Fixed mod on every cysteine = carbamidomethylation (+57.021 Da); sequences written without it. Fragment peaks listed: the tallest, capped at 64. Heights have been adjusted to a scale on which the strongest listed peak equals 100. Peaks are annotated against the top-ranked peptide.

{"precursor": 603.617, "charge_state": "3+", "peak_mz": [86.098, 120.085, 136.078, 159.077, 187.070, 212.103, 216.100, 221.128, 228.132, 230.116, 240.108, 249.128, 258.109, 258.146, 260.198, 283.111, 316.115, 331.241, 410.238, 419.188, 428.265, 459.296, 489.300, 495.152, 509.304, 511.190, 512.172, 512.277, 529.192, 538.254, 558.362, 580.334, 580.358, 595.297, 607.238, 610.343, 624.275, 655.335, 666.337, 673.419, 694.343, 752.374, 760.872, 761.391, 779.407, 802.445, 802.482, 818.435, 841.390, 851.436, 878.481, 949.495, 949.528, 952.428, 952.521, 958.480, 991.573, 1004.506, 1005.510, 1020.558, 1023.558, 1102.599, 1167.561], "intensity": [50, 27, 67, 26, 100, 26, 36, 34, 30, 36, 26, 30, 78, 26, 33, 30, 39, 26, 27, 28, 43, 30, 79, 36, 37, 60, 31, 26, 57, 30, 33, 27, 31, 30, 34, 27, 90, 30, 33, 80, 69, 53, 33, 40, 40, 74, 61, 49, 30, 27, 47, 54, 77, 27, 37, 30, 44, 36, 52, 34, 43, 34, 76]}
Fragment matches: 187.070 [b2], 624.275 [b7-H2O], 1167.561 [y10], 136.078 [Imm-Y], 511.190 [b6-H2O], 529.192 [b6], 86.098 [Imm-L/I], 818.435 [y7], 316.115 [internal GEE], 1004.506 [y9], 216.100 [a3], 558.362 [y5], 260.198 [y2], 512.172 [b6-NH3], 459.296 [y4], 159.077 [a2]
Best match: EGGGNNLYGEEMVQALK (99%)
Modified residues: none | Theoretical neutral mass: 1807.8411 Da | Share of listed intensity explained: 30% | Bonds covered: 8 of 16 | Source protein: Glutathione synthetase (GSS, P48637) | Protein's organism: Homo sapiens | Precursor neutral mass: 1807.829 Da | Order not fixed by the main ion series: E1-G2, G3-N6, G9-E10, E11-M12, Q14-A15, L16-K17

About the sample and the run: Biological source: Homo sapiens. Peptides were produced with trypsin as the protease. Source instrument: TripleTOF 5600.